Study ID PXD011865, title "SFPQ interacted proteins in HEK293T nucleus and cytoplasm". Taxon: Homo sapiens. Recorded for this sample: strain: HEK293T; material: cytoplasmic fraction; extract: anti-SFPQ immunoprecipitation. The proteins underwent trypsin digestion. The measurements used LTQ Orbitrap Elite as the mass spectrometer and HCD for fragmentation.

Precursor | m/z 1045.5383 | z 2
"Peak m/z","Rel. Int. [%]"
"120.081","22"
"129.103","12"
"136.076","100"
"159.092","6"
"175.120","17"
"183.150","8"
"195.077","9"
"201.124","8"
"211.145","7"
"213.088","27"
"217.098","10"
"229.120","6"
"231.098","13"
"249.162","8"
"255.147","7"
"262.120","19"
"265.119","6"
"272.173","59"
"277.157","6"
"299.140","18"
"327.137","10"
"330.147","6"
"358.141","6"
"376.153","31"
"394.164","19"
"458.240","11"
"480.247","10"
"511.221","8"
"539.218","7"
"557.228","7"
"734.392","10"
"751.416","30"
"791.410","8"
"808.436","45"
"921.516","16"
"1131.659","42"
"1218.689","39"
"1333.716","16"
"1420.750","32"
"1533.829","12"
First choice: ETYYLSDSPLLGPPVGEPR
How sure: fairly high, 90%
PTMs: none
Formula: C95H144N22O31
Mass error: +12.1 ppm
Intensity explained: 86%
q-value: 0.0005
Protein: G2 and S phase-expressed protein 1 (GTSE1, Q9NYZ3)
Position in protein: 164-182
Protein's organism: Homo sapiens
Residues the ladder does not order: E1-T2, P9-L10, P13-V15, G16-E17
Peak assignments:
m/z 175.120: y1
m/z 272.173: y2
m/z 458.240: y4
m/z 751.416: y7
m/z 808.436: y8
m/z 921.516: y9
m/z 1131.659: y11
m/z 1218.689: y12
m/z 1333.716: y13
m/z 1420.750: y14
m/z 1533.829: y15
m/z 231.098: b2
m/z 394.164: b3
m/z 557.228: b4
m/z 255.147: y2-NH3
m/z 734.392: y7-NH3
m/z 791.410: y8-NH3
m/z 213.088: b2-H2O
m/z 376.153: b3-H2O
m/z 539.218: b4-H2O
m/z 183.150: internal PL-CO
m/z 201.124: internal LS
m/z 211.145: internal PL
m/z 249.162: internal YL-CO
m/z 265.119: internal TY
m/z 277.157: internal YL
m/z 299.140: internal YY-CO
m/z 327.137: internal YY
m/z 480.247: internal PPVGE
m/z 136.076: imm(Y)